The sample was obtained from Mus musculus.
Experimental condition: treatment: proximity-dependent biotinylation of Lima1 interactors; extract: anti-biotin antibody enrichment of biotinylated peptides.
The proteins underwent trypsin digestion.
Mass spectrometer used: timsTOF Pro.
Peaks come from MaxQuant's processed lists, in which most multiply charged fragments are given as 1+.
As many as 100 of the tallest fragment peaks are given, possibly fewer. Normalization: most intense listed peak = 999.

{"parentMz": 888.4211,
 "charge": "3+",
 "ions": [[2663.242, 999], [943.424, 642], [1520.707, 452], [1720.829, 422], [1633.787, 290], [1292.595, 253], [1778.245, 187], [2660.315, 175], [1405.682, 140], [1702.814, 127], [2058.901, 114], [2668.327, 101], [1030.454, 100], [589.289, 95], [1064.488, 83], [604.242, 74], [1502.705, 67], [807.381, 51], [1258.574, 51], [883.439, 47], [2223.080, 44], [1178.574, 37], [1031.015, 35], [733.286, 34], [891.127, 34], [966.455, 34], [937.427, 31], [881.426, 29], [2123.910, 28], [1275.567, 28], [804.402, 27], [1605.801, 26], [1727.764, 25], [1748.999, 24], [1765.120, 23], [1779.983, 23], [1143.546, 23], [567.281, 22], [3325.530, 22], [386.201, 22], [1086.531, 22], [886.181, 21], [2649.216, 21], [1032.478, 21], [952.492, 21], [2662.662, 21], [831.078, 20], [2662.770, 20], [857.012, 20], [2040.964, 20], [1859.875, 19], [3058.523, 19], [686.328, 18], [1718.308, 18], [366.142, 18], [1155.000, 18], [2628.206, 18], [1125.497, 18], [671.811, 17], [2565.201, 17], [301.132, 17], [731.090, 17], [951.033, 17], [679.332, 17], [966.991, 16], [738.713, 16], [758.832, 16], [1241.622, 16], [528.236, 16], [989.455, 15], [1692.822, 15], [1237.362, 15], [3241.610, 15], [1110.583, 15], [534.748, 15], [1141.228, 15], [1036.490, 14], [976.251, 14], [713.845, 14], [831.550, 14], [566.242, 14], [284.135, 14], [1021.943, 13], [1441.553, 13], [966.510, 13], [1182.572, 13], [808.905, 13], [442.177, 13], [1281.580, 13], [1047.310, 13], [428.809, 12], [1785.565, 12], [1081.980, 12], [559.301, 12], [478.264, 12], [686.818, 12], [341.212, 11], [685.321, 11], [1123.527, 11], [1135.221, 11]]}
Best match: YHQHLQEQLDLDLSPLEYM(+15.99)M(+15.99)K, confident, 99%
Formula: C117H179N29O38S2; Mass error: +0.3 ppm; Cleavages seen: 14 of 20; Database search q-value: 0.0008; Protein: ATP-binding cassette sub-family F member 2 (Abcf2, Q99LE6); Taxon: Mus musculus; Order taken from the database: Y1-H2, Q3-H4, E7-Q8, P15-L16, M19-K21
Explained peaks:
604.242 → y4
733.286 → y5
943.424 → y7
1030.454 → y8
1143.546 → y9
1258.574 → y10
686.328 → y11²⁺
301.132 → b2
566.242 → b4
679.332 → b5
807.381 → b6
1064.488 → b8
589.289 → b9²⁺
1292.595 → b10
1405.682 → b11
1520.707 → b12
1633.787 → b13
1720.829 → b14
2223.080 → b18
966.455 → y8-CH4SO
1275.567 → b10-NH3
1502.705 → b12-H2O
1702.814 → b14-H2O
1036.490 → a8
1605.801 → a13
1692.822 → a14
2663.242 → p